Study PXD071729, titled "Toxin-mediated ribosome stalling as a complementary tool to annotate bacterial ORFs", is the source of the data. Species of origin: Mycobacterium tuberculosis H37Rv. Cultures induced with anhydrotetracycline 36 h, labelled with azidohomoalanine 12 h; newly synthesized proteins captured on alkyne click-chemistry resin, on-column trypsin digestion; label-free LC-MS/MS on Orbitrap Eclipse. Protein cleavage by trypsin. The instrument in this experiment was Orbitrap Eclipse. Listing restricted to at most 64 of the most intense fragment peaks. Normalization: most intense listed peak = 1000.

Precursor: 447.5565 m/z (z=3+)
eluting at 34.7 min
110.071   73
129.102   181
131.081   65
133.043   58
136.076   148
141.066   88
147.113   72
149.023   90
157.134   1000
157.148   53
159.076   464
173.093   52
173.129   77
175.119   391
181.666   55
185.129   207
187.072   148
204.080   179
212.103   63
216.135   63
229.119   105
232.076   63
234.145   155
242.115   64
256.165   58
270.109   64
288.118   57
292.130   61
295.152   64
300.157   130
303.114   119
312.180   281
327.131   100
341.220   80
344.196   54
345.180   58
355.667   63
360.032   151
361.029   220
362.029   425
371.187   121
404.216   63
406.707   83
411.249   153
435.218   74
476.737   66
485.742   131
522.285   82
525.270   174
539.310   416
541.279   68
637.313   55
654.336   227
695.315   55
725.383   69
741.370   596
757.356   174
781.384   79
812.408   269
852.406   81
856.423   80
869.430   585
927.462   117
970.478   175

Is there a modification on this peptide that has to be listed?
Modifications to report: none.

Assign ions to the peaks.
110.071 imm. H; 131.081 int TG-CO; 141.066 int TG-H2O; 157.134 a2; 159.076 int TG; 173.093 int AT; 175.119 y1; 185.129 b2; 187.072 int DA; 229.119 int LD; 295.152 y2-NH3; 300.157 b3; 312.180 y2; 371.187 y6++; 406.707 y7++; 411.249 y3; 435.218 y8++; 476.737 y9-H2O++; 485.742 y9++; 522.285 y4-NH3; 539.310 y4; 637.313 y5-NH3; 654.336 y5; 741.370 y6; 812.408 y7; 852.406 y8-NH3; 869.430 y8; 970.478 y9

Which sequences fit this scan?
ALDATGASDQVHR
ID confidence: 99%

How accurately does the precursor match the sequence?
The theoretical m/z is 447.5566, which gives an error of -0.3 ppm.